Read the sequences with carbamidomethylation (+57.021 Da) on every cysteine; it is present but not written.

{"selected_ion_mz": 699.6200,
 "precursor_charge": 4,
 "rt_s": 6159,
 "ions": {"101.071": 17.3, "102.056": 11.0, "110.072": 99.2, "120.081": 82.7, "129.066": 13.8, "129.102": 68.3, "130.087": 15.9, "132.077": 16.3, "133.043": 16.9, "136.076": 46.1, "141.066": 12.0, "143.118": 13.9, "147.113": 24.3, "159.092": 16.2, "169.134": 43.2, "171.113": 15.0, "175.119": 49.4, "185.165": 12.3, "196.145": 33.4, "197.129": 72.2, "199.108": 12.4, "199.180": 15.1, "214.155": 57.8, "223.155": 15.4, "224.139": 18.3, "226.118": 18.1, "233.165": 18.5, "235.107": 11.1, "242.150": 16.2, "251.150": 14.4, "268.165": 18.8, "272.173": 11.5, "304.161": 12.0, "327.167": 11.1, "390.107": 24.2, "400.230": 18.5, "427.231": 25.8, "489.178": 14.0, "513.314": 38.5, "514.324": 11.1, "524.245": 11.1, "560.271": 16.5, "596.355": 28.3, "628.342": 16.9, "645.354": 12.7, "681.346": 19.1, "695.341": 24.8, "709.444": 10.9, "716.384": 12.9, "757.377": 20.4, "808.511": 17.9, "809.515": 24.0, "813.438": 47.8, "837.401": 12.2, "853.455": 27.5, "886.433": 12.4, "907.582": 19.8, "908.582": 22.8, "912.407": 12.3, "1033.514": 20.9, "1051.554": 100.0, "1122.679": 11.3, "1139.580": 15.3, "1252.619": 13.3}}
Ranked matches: {"QLPSAGPDKNLVTGDHIPTPQDLPQR as its M+1 isotope": "very likely, 90%"}
Elemental formula: C121H196N36O40
Explained intensity: 32%
Bond coverage: 7 of 25
Protein: Alpha-endosulfine (ENSA, O43768)
Measured neutral mass: 2794.451 Da (M+1 peak)
Ions assigned: {"101.071": "a1", "110.072": "Imm-H", "175.119": "y1", "214.155": "a2", "224.139": "b2-H2O", "226.118": "AGP internal", "242.150": "b2", "327.167": "TPQ internal", "400.230": "y3", "427.231": "y7++", "513.314": "y4", "628.342": "y5", "853.455": "y7", "1051.554": "y9"}

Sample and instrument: Taxonomy: Homo sapiens. Enzyme used for proteolysis: trypsin. Fragmentation = HCD.